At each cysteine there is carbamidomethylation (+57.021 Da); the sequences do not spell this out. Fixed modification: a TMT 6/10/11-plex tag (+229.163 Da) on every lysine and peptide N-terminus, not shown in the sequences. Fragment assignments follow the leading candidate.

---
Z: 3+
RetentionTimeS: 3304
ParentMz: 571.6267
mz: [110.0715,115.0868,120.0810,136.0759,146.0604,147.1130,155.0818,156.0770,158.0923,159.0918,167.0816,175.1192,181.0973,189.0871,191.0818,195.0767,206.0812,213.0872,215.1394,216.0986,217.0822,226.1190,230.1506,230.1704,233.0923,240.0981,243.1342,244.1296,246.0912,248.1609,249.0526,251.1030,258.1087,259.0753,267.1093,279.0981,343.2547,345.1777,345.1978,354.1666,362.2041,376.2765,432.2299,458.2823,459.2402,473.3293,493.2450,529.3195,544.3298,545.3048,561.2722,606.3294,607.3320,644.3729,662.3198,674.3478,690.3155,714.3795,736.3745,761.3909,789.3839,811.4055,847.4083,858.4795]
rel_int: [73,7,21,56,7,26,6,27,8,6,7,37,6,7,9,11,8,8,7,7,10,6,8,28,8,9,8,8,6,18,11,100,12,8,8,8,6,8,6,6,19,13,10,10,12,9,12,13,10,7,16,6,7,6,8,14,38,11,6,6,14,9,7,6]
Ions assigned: 110.0715 [imm H]; 158.0923 [y1-NH3]; 175.1192 [y1]; 230.1704 [whole tag]; 432.2299 [b2]; 545.3048 [y4]; 561.2722 [b3]; 662.3198 [a4]; 674.3478 [y5]; 690.3155 [b4]; 761.3909 [a5]; 789.3839 [b5]; 811.4055 [y6]
Top hit: SDEEVLHEQIER (99%)
Modifications: only the fixed ones | Calculated mass: 1711.8580 Da | Organism: Drosophila melanogaster

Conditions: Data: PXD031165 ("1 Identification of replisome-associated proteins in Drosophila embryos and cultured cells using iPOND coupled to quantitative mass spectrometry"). The sample was obtained from Drosophila melanogaster. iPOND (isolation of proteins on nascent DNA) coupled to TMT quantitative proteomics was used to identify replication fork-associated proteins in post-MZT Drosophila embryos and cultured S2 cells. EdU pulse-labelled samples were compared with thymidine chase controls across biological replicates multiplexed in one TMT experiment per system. Sample conditions: extract: iPOND streptavidin pull-down of EdU-labelled nascent chromatin; multiplexed conditions: EdU pulse and thymidine chase replicates. Digestion enzyme: trypsin. How were the ions fragmented? By HCD.